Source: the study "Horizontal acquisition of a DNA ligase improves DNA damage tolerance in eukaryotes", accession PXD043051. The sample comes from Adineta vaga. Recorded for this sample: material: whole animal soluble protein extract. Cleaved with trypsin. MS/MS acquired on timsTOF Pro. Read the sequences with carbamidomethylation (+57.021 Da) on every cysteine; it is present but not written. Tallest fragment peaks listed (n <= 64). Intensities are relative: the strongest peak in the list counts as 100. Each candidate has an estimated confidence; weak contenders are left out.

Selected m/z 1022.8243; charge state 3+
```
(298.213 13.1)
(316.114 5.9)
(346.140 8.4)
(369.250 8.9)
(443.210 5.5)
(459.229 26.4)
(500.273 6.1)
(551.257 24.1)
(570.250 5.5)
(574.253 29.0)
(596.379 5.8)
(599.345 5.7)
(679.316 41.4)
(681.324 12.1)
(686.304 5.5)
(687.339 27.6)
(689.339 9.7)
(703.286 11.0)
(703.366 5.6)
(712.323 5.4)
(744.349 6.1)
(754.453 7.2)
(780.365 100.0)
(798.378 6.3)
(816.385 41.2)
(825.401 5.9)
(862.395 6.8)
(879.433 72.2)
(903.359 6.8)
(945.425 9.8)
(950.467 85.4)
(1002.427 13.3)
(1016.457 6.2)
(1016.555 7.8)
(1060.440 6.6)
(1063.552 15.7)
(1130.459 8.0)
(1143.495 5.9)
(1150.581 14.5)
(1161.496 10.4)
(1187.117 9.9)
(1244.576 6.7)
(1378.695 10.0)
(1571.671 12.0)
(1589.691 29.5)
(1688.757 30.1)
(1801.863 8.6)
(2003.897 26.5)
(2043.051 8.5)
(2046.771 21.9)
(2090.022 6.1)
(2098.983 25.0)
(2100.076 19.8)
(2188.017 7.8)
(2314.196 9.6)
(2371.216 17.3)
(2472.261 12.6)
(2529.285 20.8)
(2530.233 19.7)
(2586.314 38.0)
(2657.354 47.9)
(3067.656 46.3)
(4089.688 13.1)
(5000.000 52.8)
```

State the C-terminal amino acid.
Arginine, written R.

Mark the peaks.
551.257 y_4; 679.316 y_5 +Q; 780.365 y_6 +T; 879.433 y_7 +V; 950.467 y_8 +A; 1063.552 y_9 +L; 1150.581 y_10 +S; 1378.695 y_12 +LD; 346.140 b_3 +MDV; 459.229 b_4 +I; 574.253 b_5 +D; 687.339 b_6 +L; 816.385 b_7 +E; 945.425 b_8 +E; 1060.440 b_9 +D; 1161.496 b_10 +T; 1589.691 b_14; 1688.757 b_15 +V; 2003.897 b_18 +LDS; 2188.017 b_20 +LA; 862.395 y_7-NH3; 798.378 b_7-H2O; 1143.495 b_10-H2O; 1571.671 b_14-H2O; 2098.983 b_19-H2O; 316.114 int. DAE; 443.210 int. DVID

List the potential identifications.
MDVIDLEEDTIDAEVLDSLAVTQDNFR, 0.99

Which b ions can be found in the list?
b3, b4, b5, b6, b7, b8, b9, b10, b14, b15, b18 and b20.

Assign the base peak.
m/z 780.365 = y_6; the last 6 residues (TQDNFR), charge 1+.